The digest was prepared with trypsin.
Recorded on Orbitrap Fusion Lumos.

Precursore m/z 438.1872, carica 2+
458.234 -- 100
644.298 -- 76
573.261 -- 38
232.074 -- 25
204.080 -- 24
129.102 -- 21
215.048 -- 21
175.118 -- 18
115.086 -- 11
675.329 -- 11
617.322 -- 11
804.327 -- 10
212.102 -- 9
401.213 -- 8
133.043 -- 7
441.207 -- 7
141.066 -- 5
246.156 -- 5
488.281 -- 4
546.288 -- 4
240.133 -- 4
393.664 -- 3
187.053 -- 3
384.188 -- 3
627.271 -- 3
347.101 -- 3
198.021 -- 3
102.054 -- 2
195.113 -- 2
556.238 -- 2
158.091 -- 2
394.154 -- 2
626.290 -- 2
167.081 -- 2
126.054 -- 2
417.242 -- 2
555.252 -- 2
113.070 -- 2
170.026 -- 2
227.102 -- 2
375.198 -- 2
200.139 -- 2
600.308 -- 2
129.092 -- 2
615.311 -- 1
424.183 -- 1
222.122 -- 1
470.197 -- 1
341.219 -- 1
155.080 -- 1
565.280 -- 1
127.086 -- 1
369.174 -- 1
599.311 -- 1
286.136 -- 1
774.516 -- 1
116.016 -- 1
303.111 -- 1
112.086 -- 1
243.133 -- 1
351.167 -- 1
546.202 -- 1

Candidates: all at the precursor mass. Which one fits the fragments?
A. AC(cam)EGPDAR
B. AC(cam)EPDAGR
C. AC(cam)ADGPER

AC(cam)ADGPER, candidate C.

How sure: 0.99
Labelled peaks: 102.054 is immonium E; 112.086 is immonium R-NH3; 127.086 is internal GP-CO; 133.043 is immonium C(cam); 155.080 is internal GP; 158.091 is y1-NH3; 175.118 is y1; 204.080 is a2; 227.102 is internal PE; 232.074 is b2; 303.111 is b3; 347.101 is internal C(cam)AD; 384.188 is y3-NH3; 393.664 is y7-H2O(2+); 394.154 is y7-NH3(2+); 401.213 is y3; 441.207 is y4-NH3; 458.234 is y4; 555.252 is y5-H2O; 556.238 is y5-NH3; 573.261 is y5; 626.290 is y6-H2O; 627.271 is y6-NH3; 644.298 is y6; 804.327 is y7